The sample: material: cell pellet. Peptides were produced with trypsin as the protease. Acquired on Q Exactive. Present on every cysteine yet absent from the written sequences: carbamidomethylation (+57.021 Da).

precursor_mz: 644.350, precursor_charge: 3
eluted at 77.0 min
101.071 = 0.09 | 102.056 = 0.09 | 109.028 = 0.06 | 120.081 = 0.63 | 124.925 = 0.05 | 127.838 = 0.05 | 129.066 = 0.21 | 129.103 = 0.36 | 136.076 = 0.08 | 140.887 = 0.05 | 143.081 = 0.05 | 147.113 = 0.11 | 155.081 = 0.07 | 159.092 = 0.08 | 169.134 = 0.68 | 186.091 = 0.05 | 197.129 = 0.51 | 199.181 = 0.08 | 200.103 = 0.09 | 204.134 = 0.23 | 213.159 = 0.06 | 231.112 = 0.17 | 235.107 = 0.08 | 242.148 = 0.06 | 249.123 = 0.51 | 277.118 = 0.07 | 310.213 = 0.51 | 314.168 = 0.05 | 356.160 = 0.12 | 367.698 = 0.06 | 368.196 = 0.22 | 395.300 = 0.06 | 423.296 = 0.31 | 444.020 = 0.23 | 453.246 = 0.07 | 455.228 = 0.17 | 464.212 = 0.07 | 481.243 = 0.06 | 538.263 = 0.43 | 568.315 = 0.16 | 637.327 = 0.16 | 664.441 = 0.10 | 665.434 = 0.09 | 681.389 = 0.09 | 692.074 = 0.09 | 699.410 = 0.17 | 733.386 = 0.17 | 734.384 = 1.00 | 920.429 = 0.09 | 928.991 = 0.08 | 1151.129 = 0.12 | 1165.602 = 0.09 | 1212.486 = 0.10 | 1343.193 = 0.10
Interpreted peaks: 147.113: y1, 204.134: y2, 481.243: y4, 538.263: y5, 637.327: y6, 734.384: y7, 367.698: y7++, 277.118: b2, 699.410: b6, 129.103: y1-H2O, 464.212: y4-NH3, 356.160: b3-H2O, 455.228: b4-H2O, 568.315: b5-H2O, 681.389: b6-H2O, 102.056: a1, 249.123: a2, 101.071: internal AG-CO, 129.066: internal AG, 143.081: internal AA, 169.134: internal PV-CO, 197.129: internal PV, 200.103: internal AGA, 213.159: internal VL, 242.148: internal LAG, 310.213: internal PVL, 368.196: internal PVGN, 423.296: internal PVLL, 120.081: imm(F), 136.076: imm(Y)
Hits:
* EFPVLLLAGAADPVGNYGK [99%]
PTMs: none | Elemental formula: C90H139N21O26 | Intensity explained: 77% | Source protein: Hydrolase, alpha/beta domain protein (FUT82_13845, A0A0B7GUP8) | Measured neutral mass: 1930.028 Da | Order not fixed by the main ion series: E1-F2, P3-L6, L7-D12, N16-Y17